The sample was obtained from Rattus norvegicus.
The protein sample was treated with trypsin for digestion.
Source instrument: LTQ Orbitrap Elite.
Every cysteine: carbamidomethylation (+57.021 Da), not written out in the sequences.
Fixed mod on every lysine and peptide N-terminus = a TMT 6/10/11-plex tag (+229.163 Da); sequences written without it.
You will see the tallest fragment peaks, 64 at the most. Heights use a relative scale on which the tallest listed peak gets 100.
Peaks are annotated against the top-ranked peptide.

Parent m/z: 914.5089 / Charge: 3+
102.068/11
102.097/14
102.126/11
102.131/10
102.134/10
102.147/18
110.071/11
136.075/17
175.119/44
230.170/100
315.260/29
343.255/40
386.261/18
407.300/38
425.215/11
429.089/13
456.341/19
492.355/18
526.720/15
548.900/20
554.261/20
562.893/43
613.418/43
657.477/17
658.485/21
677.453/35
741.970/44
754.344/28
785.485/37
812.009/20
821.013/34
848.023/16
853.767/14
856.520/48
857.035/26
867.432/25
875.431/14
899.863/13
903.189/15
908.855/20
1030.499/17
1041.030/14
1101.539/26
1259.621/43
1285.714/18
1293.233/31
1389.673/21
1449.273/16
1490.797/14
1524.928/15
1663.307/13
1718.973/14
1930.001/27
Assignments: 175.119 y1; 425.215 y3; 554.261 y4; 754.344 y6; 867.432 y7; 1030.499 y8; 1101.539 y9; 343.255 b1; 456.341 b2; 407.300 b3++; 562.893 b6++; 613.418 b7++; 677.453 b8++; 741.970 b9++; 785.485 b10++; 821.013 b11++; 856.520 b12++; 812.009 b11-H2O++; 848.023 b12-NH3++; 315.260 a1; 136.075 imm. Y; 230.170 cleaved tag
Best hit: IIKPTLTQESAAYIAEEYSR (99%)
Mods: only the fixed ones
Elemental formula: C118[13C]8H203N27[15N]2O38
Theoretical neutral mass: 2740.5053 Da
Explained intensity: 58%
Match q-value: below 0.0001
Observed mass: 2740.505 Da
Stretches of unproven order: P4-L6, A15-E16, Y18-S19